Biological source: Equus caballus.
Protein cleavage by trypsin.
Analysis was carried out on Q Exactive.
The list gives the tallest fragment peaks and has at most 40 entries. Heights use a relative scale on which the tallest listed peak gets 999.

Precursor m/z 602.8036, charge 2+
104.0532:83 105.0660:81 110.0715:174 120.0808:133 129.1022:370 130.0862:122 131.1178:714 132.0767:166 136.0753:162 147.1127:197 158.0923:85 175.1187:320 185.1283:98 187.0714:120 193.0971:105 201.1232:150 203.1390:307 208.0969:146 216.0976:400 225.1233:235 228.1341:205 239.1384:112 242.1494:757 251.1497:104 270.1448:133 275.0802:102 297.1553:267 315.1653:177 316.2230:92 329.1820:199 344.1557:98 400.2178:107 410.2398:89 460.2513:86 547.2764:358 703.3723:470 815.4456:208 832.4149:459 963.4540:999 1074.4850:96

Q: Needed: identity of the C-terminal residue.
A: R, arginine.

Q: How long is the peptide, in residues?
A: Peptide length = 11 residues.

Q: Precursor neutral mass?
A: Mass (neutral) 1203.593 Da, computed as (m/z − 1.00728) × 2.

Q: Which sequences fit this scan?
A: LQMEGVSVGER - 99%

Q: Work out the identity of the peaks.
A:
y1	175.1187
y4	460.2513
y7	703.3723
y8	832.4149
y9	963.4540
b2	242.1494
y1-NH3	158.0923
y3-NH3	344.1557
y6-NH3^2+	315.1653
y10-NH3	1074.4850
b2-NH3	225.1233
EG internal	187.0714
imm M	104.0532

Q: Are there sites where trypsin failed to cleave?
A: None.

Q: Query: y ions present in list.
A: y1, y4, y7, y8 and y9.

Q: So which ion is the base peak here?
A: The signal at m/z 963.4540 corresponds to y9, namely the last 9 residues (MEGVSVGER), charge 1+.

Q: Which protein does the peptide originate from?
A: Tetratricopeptide repeat protein 38 (TTC38, A0A9L0TIW2), residues 302 to 312.